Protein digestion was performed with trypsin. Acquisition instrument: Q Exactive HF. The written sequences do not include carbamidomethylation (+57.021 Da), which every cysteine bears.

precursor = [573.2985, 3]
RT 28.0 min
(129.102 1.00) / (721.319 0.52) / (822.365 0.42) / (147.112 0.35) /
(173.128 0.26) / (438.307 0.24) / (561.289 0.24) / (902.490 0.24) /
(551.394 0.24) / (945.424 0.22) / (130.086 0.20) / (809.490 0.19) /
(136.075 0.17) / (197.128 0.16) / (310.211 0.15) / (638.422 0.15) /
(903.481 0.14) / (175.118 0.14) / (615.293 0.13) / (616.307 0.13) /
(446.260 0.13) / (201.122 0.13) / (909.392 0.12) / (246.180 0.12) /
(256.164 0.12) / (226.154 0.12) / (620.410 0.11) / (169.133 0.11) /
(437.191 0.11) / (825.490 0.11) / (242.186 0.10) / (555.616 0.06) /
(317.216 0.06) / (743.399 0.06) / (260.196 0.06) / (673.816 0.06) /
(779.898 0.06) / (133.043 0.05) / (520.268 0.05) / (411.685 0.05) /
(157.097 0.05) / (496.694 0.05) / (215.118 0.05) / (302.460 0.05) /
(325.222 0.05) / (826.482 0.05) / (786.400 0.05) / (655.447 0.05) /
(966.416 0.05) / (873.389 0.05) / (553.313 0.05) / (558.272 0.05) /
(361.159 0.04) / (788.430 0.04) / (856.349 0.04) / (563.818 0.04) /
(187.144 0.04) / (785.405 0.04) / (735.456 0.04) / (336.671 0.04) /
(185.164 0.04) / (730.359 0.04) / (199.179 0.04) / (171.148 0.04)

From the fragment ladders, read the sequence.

Precursor (3+) at m/z 573.2985: neutral mass 1716.874 Da.

y ions: C-terminus first, starting mass water plus a proton (19.018):
y1 147.112: +128.094 = K
y2 246.180: +99.068 = V
y3 317.216: +71.036 = A
y4 446.260: +129.044 = E
y5 561.289: +115.029 = D
y6 721.319: +160.030 = C(+57.02)
y7 822.365: +101.046 = T
y8 909.392: +87.027 = S
y9 966.416: +57.024 = G
Delta mass, final y ion to intact peptide (MH+): 751.46 = an unread stretch

b series from the N-terminal end, starting value H+ (1.007):
b2 226.154: +225.147 = a gap that could be K + P
b3 325.222: +99.068 = V
b4 438.307: +113.085 = L/I
b5 551.394: +113.087 = L/I
b6 638.422: +87.028 = S
b8 809.490: +171.068 = a gap that could be G + N

Across the two ladders, b 638.422 to the complement of y 966.416: 114.05 = N

From these steps alone: <225.147>VLLSNGSTCDEAVK. Each L may be isoleucine.

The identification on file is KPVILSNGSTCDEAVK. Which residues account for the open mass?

KP weighs 225.148, for the gap of 225.147.
Its calculated mass is 1716.872 Da, and the precursor gives 1716.874.

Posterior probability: 0.99
Peak identities:
147.11  y1
246.18  y2
317.22  y3
446.26  y4
561.29  y5
721.32  y6
361.16  y6^2+
822.37  y7
411.69  y7^2+
909.39  y8
966.42  y9
226.15  b2
325.22  b3
438.31  b4
551.39  b5
638.42  b6
809.49  b8
786.40  b15^2+
129.10  y1-18
130.09  y1-17
215.12  y4-17^2+
620.41  b6-18
169.13  internal-PV-28
173.13  internal-LS-28
197.13  internal-PV
201.12  internal-LS
310.21  internal-PVI
133.04  immonium C(cam)